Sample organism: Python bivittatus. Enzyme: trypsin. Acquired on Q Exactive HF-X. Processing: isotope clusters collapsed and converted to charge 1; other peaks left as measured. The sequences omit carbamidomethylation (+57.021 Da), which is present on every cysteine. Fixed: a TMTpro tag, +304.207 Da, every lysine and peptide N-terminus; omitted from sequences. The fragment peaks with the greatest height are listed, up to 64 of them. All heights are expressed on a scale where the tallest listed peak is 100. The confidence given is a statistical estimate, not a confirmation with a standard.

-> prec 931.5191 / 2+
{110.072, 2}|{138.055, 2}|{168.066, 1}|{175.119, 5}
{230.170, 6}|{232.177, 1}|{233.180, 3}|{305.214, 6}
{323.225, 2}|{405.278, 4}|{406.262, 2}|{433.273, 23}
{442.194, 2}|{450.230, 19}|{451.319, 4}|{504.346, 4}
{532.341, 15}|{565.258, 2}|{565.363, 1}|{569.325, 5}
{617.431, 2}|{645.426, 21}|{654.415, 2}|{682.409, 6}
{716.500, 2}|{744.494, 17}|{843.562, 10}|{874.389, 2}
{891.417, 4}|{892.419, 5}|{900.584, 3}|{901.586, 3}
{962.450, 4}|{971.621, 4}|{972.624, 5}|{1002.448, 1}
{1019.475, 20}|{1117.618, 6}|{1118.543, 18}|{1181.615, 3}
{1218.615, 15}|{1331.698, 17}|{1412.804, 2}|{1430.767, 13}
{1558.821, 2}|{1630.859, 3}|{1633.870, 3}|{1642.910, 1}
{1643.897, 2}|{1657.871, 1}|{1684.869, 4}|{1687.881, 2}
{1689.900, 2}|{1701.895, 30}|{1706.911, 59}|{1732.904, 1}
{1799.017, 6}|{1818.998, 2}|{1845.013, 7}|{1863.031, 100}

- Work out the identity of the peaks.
    433.273 b1
  645.426 b3
  1019.475 y10
  450.230 y4
  1118.543 y11
  744.494 b4
  532.341 b2
  843.562 b5
  305.214 tag ion
  175.119 y1
  891.417 y8
  504.346 a2
  405.278 a1
  971.621 b7
  962.450 y9
  900.584 b6
  874.389 y8-NH3
  565.258 y5
  617.431 a3
  716.500 a4
  1412.804 b11
  442.194 PTQD internal
  1002.448 y10-NH3

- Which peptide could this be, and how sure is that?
  1. QVLVVGAPTQDSTSR, probability 99%

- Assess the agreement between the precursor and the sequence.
  +0.4 ppm, based on a calculated m/z of 931.5188.

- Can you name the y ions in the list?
  y1, y4, y5, y8, y9, y10 and y11.

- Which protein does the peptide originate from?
  Phosphatidylinositol-glycan-specific phospholipase D (GPLD1, A0A9F5J1P3), residues 660 to 674.